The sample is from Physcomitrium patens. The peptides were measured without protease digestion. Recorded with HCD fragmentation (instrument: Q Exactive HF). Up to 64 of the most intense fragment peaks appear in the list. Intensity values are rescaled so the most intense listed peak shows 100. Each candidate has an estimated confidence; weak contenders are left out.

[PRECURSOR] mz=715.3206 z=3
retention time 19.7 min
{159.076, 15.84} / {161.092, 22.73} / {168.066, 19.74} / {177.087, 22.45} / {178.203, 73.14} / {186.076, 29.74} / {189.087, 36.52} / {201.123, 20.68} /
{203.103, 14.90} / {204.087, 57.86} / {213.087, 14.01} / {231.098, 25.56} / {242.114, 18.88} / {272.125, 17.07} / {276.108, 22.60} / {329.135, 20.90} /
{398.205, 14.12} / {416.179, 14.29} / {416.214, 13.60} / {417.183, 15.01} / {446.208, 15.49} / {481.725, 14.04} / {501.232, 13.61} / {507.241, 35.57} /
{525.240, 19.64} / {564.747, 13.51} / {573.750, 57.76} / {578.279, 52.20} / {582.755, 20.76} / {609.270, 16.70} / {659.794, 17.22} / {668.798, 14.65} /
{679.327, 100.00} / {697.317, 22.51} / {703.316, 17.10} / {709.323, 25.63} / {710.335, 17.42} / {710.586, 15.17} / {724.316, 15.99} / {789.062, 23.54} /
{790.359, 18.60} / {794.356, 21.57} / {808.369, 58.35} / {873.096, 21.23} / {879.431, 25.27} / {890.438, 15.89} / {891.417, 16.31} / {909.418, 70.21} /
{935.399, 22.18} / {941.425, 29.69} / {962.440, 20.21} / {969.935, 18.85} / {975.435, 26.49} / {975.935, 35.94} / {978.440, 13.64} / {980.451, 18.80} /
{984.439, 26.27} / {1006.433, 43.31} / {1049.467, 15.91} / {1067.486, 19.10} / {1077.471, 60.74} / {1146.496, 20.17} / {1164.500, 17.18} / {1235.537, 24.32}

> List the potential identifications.
  STTDTAKDDAASATETAKDSTG, probability 99%

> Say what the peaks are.
679.327 = y7 | 909.418 = y9 | 1077.471 = b11 | 808.369 = y8 | 573.750 = b12-H2O++ | 578.279 = y6 | 1006.433 = b10 | 189.087 = b2 | 975.935 = b20-H2O++ isotope | 507.241 = y5 | 975.435 = b20-H2O++ | 984.439 = b20++ | 709.323 = precursor-H2O+++ | 231.098 = internal TE | 1235.537 = b13 | 161.092 = a2 | 177.087 = y2 | 935.399 = b9 | 582.755 = b12++ | 962.440 = y10-H2O | 1146.496 = b12-H2O | 525.240 = y11-H2O++ | 1067.486 = y11 | 980.451 = y10 | 790.359 = y8-H2O | 659.794 = b14-H2O++ | 1164.500 = b12 | 272.125 = b3-H2O | 609.270 = b13-H2O++ | 724.316 = b15-H2O++ | 1049.467 = y11-H2O | 159.076 = y2-H2O | 446.208 = y9-H2O++ | 203.103 = internal TT | 668.798 = b14++ | 481.725 = y10-H2O++ | 213.087 = internal TE-H2O | 978.440 = y20++ | 416.214 = internal DTAK